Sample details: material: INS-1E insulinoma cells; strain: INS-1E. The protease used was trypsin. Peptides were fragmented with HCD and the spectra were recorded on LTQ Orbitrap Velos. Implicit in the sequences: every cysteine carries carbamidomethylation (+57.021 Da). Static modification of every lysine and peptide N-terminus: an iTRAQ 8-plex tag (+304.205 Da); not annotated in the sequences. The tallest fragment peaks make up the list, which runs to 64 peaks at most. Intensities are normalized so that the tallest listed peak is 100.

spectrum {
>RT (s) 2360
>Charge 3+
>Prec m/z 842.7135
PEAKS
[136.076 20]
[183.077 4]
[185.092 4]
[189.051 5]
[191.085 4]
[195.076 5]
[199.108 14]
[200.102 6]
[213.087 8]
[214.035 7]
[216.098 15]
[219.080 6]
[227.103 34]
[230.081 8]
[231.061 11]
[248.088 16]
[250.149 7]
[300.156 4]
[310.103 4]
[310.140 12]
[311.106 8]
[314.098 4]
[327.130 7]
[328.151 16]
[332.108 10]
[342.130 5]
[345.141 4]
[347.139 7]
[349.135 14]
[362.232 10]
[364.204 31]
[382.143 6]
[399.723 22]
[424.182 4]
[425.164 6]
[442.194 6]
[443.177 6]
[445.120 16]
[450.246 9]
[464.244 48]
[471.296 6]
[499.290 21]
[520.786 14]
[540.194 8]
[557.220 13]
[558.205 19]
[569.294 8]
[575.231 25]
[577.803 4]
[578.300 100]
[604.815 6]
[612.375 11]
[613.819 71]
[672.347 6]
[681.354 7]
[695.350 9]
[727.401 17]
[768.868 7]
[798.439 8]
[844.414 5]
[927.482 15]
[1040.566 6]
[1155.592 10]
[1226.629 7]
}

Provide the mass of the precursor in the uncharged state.
Evaluating 3 × (m/z − 1.00728) gives 2525.119 Da.

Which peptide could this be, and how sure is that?
GHLDAELDAYM(+15.99)AQTDPETND
Reliability: 0.99

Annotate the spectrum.
248.088 -> y2+ | 349.135 -> y3+ | 575.231 -> y5+ | 362.232 -> b1+ | 499.290 -> b2+ | 250.149 -> b2++ | 612.375 -> b3+ | 727.401 -> b4+ | 364.204 -> b4++ | 798.439 -> b5+ | 399.723 -> b5++ | 927.482 -> b6+ | 464.244 -> b6++ | 1040.566 -> b7+ | 520.786 -> b7++ | 1155.592 -> b8+ | 578.300 -> b8++ | 1226.629 -> b9+ | 613.819 -> b9++ | 695.350 -> b10++ | 768.868 -> b11++ | 230.081 -> y2-H2O+ | 231.061 -> y2-NH3+ | 332.108 -> y3-NH3+ | 557.220 -> y5-H2O+ | 558.205 -> y5-NH3+ | 569.294 -> b8-H2O++ | 604.815 -> b9-H2O++ | 471.296 -> a2+ | 185.092 -> internal DP-CO | 191.085 -> internal M(+15.99)A-CO | 199.108 -> internal PE-CO | 200.102 -> internal AQ | 213.087 -> internal DP | 216.098 -> internal TN | 219.080 -> internal M(+15.99)A | 227.103 -> internal PE | 300.156 -> internal LDA | 310.140 -> internal PET-H2O | 311.106 -> internal YM(+15.99) | 327.130 -> internal QTD-H2O | 328.151 -> internal PET | 342.130 -> internal DPE | 345.141 -> internal QTD | 347.139 -> internal M(+15.99)AQ | 382.143 -> internal AYM(+15.99) | 442.194 -> internal QTDP | 443.177 -> internal TDPE | 136.076 -> Imm-Y